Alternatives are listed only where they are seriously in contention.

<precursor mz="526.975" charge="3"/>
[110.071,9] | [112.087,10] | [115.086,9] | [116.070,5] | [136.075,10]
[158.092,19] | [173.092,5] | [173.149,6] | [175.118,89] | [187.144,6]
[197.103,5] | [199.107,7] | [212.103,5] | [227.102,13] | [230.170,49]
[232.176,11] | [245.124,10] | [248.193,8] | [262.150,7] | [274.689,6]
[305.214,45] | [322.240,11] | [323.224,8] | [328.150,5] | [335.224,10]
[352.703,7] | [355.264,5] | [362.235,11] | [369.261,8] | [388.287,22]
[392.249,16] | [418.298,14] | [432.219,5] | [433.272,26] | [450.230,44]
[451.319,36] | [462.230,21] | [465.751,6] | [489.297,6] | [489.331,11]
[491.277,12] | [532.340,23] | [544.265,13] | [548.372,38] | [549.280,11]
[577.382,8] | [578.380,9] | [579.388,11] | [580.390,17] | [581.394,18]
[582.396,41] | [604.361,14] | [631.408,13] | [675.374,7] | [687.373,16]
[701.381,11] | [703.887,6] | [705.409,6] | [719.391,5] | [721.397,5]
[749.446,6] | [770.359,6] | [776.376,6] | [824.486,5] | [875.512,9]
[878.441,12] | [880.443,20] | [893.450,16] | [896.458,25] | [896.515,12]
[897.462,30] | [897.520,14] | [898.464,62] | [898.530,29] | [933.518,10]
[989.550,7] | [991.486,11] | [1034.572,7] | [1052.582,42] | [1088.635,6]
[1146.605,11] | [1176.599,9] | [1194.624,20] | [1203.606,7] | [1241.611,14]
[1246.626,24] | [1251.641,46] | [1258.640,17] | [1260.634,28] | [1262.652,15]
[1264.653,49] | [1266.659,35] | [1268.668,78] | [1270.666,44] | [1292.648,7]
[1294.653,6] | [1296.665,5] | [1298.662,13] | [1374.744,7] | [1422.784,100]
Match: [+304.2071]-GEGRPETPK[+304.2071] (90%)
Share of listed intensity explained: 12%; Bonds covered: 6 of 8; Source protein: Nipped-B-like protein (Nipbl, Q6KCD5); Species: Mus musculus; Order not shown by the fragments: G3-R4, P5-E6
Labelled peaks: imm. R-NH3 at 112.087, y2++ at 274.689, tag ion at 305.214, b4++ at 352.703, b1 at 362.235, y1 at 451.319, b6++ at 465.751, b2 at 491.277, y2 at 548.372, y3-H2O at 631.408, b4-NH3 at 687.373, y5 at 875.512, y7 at 1088.635

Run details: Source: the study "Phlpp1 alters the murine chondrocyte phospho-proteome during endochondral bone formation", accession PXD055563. Source species: Mus musculus. Experimental condition: material: chondrocytes; extract: total protein (unenriched); fraction: 10. The proteins had been digested by trypsin. Note that the instrument was Orbitrap Fusion Lumos.